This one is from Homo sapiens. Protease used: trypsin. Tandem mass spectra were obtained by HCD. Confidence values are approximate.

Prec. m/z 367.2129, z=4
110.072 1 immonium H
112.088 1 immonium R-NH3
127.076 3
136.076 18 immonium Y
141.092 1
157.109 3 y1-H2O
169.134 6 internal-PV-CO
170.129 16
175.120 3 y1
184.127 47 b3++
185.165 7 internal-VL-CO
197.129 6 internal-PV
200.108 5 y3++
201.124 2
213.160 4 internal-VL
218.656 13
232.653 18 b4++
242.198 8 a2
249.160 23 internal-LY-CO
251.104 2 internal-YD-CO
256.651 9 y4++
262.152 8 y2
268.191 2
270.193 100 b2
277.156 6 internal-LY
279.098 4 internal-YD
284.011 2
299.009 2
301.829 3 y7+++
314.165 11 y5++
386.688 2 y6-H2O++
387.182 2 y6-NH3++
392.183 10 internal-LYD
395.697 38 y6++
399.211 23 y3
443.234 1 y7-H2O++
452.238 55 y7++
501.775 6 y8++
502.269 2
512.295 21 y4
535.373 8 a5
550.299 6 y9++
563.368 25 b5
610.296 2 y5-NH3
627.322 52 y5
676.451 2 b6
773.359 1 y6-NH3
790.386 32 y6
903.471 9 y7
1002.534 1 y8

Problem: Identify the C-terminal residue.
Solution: Arginine, i.e. R.

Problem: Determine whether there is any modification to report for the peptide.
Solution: Nope.

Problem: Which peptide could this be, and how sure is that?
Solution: RLPPVLYDIHSR [99%]